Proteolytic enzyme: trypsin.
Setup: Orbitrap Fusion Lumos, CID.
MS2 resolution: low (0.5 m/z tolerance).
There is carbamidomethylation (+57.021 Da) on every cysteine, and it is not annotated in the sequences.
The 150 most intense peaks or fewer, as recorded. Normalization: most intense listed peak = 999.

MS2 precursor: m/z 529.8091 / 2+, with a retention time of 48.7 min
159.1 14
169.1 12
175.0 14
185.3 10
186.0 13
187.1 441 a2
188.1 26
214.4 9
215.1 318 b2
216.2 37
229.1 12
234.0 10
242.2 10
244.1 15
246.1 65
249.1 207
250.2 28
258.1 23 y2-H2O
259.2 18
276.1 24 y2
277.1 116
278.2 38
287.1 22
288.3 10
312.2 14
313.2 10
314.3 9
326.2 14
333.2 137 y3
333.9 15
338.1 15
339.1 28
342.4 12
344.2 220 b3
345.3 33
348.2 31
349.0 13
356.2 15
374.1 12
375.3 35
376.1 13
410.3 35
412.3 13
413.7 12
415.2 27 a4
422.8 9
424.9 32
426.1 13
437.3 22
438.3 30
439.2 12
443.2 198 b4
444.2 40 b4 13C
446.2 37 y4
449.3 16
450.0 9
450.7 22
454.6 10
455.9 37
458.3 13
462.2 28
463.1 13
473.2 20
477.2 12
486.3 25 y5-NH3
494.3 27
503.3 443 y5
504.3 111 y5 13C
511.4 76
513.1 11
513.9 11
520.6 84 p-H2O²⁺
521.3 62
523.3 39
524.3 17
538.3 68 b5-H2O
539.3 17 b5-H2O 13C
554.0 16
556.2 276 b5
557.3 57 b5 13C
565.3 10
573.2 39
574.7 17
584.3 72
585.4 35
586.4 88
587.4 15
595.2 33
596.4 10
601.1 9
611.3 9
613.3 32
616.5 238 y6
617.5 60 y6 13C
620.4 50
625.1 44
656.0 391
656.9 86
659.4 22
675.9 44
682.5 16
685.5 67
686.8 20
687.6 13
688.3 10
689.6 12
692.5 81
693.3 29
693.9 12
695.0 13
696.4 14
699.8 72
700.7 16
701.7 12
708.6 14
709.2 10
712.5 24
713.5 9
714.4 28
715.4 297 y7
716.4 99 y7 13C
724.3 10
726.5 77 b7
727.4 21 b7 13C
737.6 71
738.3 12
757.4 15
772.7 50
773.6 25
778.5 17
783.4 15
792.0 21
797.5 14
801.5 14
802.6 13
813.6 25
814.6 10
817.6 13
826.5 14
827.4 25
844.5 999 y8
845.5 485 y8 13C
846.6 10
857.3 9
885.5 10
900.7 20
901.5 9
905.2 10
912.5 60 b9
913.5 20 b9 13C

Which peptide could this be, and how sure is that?
TLEVLGLGEK
ID confidence: confident
Other possibilities: none